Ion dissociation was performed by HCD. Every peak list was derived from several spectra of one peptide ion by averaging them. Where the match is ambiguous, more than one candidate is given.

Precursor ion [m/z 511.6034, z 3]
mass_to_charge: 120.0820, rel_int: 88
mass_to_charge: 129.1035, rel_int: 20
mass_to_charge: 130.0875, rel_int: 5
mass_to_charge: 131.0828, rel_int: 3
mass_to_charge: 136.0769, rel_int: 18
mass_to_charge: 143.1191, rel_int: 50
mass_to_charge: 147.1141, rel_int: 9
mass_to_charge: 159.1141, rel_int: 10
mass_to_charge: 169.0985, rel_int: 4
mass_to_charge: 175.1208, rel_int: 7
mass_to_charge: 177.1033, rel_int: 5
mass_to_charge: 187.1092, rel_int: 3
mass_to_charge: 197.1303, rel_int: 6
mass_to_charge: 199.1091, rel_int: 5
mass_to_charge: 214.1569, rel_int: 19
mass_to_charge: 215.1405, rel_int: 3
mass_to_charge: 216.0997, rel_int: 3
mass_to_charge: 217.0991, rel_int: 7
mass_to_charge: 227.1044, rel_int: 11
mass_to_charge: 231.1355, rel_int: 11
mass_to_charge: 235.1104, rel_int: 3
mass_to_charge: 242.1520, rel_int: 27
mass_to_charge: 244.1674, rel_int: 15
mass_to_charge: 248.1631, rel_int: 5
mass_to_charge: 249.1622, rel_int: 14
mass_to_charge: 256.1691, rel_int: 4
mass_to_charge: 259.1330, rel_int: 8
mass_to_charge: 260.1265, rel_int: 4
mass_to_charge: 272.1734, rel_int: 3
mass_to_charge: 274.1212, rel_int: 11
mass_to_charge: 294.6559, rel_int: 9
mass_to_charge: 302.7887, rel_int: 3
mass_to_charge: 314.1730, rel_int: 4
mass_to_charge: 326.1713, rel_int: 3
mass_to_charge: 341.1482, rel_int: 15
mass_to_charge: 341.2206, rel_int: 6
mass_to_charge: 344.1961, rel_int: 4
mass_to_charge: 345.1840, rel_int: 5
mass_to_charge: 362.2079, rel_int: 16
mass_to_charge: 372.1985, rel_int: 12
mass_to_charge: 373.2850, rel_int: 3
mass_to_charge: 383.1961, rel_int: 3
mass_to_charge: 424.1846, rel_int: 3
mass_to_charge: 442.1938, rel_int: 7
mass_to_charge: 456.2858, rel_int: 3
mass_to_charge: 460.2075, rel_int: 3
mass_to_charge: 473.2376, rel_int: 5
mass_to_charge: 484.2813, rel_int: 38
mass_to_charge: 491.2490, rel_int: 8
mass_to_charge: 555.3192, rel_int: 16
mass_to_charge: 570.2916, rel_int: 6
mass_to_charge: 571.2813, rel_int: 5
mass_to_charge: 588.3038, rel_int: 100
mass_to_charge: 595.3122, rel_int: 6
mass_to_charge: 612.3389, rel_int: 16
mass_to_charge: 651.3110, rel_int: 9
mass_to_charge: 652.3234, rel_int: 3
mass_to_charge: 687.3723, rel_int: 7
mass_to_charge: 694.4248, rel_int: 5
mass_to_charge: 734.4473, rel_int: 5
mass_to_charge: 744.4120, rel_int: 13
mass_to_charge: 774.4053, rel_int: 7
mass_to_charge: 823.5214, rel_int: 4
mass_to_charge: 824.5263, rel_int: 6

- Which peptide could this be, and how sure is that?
  [Carbamidomethyl]-IAELAGFSVPENTK, 0.99

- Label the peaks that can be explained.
  147.1141 is y1+, 248.1631 is y2+, 362.2079 is y3+, 491.2490 is y4+, 588.3038 is y5+, 294.6559 is y5++, 687.3723 is y6+, 774.4053 is y7+, 242.1520 is b2+, 484.2813 is b4+, 555.3192 is b5+, 612.3389 is b6+, 129.1035 is y1-H2O+, 130.0875 is y1-NH3+, 231.1355 is y2-NH3+, 344.1961 is y3-H2O+, 345.1840 is y3-NH3+, 473.2376 is y4-H2O+, 570.2916 is y5-H2O+, 571.2813 is y5-NH3+, 143.1191 is a1+, 214.1569 is a2+, 456.2858 is a4+, 159.1141 is internal-SV-CO, 169.0985 is internal-SV-H2O, 187.1092 is internal-SV, 197.1303 is internal-VP, 199.1091 is internal-PE-CO, 216.0997 is internal-NT, 217.0991 is internal-FS-H2O, 227.1044 is internal-PE, 235.1104 is internal-FS, 314.1730 is internal-AEL, 326.1713 is internal-VPE, 341.1482 is internal-PEN, 442.1938 is internal-PENT, 120.0820 is F immonium

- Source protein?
  Bifunctional aldehyde-alcohol dehydrogenase AdhE (adhE, P0A9Q7), residues 304 to 317.